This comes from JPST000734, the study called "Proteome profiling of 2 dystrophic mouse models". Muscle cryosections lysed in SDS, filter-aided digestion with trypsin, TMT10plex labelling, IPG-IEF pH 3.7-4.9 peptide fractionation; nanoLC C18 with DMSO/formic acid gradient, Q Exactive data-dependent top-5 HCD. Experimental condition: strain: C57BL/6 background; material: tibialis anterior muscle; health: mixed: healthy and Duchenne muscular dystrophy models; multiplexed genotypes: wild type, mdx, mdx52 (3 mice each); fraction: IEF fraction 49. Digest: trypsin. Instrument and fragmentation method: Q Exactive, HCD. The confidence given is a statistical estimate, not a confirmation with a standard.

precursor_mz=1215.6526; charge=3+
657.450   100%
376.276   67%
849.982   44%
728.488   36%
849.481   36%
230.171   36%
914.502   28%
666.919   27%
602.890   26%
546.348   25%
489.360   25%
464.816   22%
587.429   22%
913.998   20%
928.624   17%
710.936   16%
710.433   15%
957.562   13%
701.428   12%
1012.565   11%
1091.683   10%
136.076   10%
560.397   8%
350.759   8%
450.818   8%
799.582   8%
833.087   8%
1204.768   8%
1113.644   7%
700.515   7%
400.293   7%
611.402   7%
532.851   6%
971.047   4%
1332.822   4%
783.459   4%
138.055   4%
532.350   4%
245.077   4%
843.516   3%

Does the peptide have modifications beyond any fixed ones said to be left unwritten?
Yes. On the peptide: a TMT 6/10/11-plex tag on the N-terminus, a TMT 6/10/11-plex tag on K1, oxidation on M15 and a TMT 6/10/11-plex tag on K27.

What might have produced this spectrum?
[TMT6plex]-K[TMT6plex]IVEYLQSYDEITAM[Oxidation]TGDGVNDAPALK[TMT6plex], probability 99%

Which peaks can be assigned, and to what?
657.450 (y4); 376.276 (y1); 849.982 (b10^2+ M+1); 728.488 (y5); 849.481 (b10^2+); 230.171 (cleaved tag); 914.502 (b11^2+ M+1); 666.919 (b7^2+); 602.890 (b6^2+); 546.348 (b5^2+); 489.360 (y2); 464.816 (b4^2+); 587.429 (b1); 913.998 (b11^2+); 928.624 (b4); 710.936 (b8^2+ M+1); 710.433 (b8^2+); 957.562 (y7); 701.428 (b8-H2O^2+); 1091.683 (b5); 136.076 (immonium Y); 560.397 (y3); 350.759 (b2^2+); 799.582 (b3); 1204.768 (b6); 1113.644 (y9); 700.515 (b2); 400.293 (b3^2+); 1332.822 (b7); 783.459 (b9-NH3^2+); 245.077 (internal DE); 843.516 (y6)

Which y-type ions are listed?
y1, y2, y3, y4, y5, y6, y7 and y9.

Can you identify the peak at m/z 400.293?
m/z 400.293, ion b3^2+, the first 3 residues (KIV), charge 2+.

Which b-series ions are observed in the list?
b1, b2, b3, b4, b5, b6, b7, b8, b10 and b11.